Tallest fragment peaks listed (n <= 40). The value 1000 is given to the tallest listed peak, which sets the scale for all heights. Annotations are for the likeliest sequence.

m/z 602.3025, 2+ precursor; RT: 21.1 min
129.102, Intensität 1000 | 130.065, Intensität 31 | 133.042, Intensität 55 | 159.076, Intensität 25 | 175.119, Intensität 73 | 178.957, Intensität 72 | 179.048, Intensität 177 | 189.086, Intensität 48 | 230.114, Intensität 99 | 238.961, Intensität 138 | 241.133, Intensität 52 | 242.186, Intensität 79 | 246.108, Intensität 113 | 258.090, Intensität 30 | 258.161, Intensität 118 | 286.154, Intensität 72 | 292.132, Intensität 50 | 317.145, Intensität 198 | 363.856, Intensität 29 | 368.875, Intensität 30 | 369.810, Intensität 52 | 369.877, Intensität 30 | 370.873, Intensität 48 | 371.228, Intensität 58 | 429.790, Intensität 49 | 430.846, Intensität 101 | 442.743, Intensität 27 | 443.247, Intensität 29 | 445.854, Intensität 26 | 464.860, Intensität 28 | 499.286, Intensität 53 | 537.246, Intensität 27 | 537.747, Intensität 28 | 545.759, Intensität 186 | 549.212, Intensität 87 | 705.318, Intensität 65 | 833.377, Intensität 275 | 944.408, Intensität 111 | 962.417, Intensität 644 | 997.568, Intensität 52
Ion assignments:
  962.417 y7
  833.377 y6
  545.759 y8(2+)
  179.048 y1
  944.408 y7-18
  549.212 y4
  242.186 b2
  705.318 y5
  371.228 b3
  133.042 immonium C(cam)
  499.286 b4
  292.132 y2
  258.090 int. PC(cam)
  537.747 y8-17(2+)+i
  537.246 y8-17(2+)
Leading candidate: LKEQRPC(cam)LC(cam)
Est. probability: 99%
Theoretical neutral mass: 1202.5900 Da
Matched intensity: 43%
Bond coverage: 7 of 8
Measured neutral mass: 1202.590 Da
Order not shown by the fragments: P6-C7

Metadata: Sample: Arabidopsis thaliana. The enzyme used for digestion was trypsin. Acquired on Q Exactive with HCD.